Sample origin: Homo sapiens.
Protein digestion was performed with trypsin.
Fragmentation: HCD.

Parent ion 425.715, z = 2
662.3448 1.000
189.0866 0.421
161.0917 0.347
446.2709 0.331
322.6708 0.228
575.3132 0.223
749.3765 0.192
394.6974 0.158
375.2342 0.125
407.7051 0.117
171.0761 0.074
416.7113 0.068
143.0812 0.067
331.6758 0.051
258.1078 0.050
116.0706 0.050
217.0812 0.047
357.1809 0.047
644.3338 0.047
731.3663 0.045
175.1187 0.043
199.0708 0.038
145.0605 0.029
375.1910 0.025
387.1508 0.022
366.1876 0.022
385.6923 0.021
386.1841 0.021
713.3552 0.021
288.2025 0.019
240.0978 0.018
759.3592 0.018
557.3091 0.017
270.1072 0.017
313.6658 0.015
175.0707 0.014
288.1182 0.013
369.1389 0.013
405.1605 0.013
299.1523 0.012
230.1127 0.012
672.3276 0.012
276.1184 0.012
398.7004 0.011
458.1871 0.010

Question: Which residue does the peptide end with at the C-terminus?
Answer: R, arginine.

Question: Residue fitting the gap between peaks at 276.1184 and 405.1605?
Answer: The two peaks differ by 129.0421; this matches glutamate (E), residue mass 129.0426.

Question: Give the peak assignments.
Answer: 175.1187: y1 +R, 288.2025: y2 +I, 375.2342: y3 +S, 446.2709: y4 +A, 575.3132: y5 +E, 662.3448: y6 +S, 331.6758: y6++, 749.3765: y7 +S, 375.1910: y7++, 189.0866: b2 +TS, 276.1184: b3 +S, 405.1605: b4 +E, 644.3338: y6-H2O, 322.6708: y6-H2O++, 731.3663: y7-H2O, 366.1876: y7-H2O++, 171.0761: b2-H2O, 258.1078: b3-H2O, 387.1508: b4-H2O, 458.1871: b5-H2O, 161.0917: a2, 416.7113: precursor-H2O++, 175.0707: internal SS, 199.0708: internal SE-H2O, 217.0812: internal SE, 270.1072: internal SEA-H2O, 288.1182: internal SEA

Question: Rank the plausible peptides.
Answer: {"TSSEASIR": "high"}

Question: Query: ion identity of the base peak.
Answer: m/z 662.3448: y6, the last 6 residues (SEASIR), charge 1+.